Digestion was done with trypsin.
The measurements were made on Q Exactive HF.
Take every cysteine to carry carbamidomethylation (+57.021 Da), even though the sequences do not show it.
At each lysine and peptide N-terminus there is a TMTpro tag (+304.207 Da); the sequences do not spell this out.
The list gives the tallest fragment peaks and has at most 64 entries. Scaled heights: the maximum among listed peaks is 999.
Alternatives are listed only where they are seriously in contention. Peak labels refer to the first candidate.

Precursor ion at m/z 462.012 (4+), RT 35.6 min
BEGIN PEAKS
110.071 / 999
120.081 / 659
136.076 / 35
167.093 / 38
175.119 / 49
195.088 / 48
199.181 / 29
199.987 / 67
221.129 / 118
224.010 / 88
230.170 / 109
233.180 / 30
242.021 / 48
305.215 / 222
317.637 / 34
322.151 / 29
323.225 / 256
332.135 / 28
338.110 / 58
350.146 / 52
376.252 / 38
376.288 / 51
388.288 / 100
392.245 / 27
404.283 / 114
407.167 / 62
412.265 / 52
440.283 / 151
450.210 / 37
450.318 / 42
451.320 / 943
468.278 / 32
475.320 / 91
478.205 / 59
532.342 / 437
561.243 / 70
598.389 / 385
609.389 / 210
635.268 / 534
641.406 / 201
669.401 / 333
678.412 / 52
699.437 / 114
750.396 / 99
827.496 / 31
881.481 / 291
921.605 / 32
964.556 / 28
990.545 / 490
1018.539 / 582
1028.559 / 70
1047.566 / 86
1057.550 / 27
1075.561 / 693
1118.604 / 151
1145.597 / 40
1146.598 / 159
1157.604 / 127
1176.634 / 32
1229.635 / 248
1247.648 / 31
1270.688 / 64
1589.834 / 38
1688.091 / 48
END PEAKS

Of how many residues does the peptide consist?
12 residues in total.

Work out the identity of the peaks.
y1	451.32
y2	598.39
y3	699.44
y5	827.50
y6	964.56
y8	1176.63
b1	404.28
b2	475.32
b3	532.34
b4	669.40
b6	881.48
b7	1018.54
b8	1075.56
b9	1146.60
b10	1247.65
b8-H2O	1057.55
b10-H2O	1229.64
a1	376.29
a4	641.41
a7	990.55
a8	1047.57
a9	1118.60
GH-CO internal	167.09
GH internal	195.09
HPN(deam) internal	350.15
GHPN(deam) internal	407.17
PN(deam)HGA internal	478.21
Imm-H	110.07
Imm-F	120.08
cleaved tag	305.22

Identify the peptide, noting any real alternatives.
{"VAGHPN(deam)HGATFK": "very high"}

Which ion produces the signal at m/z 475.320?
The peak at m/z 475.320 comes from b2, that is, the first 2 residues (VA), charge 1+.

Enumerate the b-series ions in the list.
b1, b2, b3, b4, b6, b7, b8, b9 and b10.

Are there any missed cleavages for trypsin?
No missed sites.

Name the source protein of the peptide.
FERM and PDZ domain-containing protein 4 (Frmpd4, A0A8I6ALA6), residues 1263 to 1274.